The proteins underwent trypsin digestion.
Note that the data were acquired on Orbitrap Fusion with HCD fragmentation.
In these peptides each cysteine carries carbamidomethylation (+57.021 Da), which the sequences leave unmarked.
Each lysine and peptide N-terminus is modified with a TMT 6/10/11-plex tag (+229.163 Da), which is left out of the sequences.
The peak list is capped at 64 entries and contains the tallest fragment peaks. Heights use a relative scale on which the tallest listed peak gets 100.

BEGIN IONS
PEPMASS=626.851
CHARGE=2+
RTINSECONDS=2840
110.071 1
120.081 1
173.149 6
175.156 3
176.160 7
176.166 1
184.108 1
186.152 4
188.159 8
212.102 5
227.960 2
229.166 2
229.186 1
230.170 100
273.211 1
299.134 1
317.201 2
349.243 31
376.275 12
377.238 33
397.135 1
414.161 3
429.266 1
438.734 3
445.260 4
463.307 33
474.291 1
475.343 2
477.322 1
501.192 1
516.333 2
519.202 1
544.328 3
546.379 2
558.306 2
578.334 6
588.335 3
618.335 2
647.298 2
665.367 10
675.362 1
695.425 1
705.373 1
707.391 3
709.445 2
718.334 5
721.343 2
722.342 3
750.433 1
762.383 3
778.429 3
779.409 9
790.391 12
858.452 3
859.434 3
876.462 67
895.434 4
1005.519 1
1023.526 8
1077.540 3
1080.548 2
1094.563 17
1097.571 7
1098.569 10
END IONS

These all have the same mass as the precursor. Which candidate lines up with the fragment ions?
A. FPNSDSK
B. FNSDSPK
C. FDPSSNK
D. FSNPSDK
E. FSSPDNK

Option A. Compare the matched b and y ions: 12 for A, 4 for B, 4 for C, 6 for D and 4 for E.

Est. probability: 99%
Ion assignments:
| m/z | ion |
|---|---|
| 120.081 | immonium F |
| 184.108 | internal PN-CO |
| 212.102 | internal PN |
| 230.170 | whole tag |
| 299.134 | internal PNS |
| 349.243 | a1 |
| 376.275 | y1 |
| 377.238 | b1 |
| 414.161 | internal PNSD |
| 438.734 | y6++ |
| 463.307 | y2 |
| 474.291 | b2 |
| 501.192 | internal PNSDS |
| 578.334 | y3 |
| 588.335 | b3 |
| 618.335 | precursor-NH3++ |
| 665.367 | y4 |
| 675.362 | b4 |
| 762.383 | y5-NH3 |
| 779.409 | y5 |
| 790.391 | b5 |
| 858.452 | y6-H2O |
| 859.434 | y6-NH3 |
| 876.462 | y6 |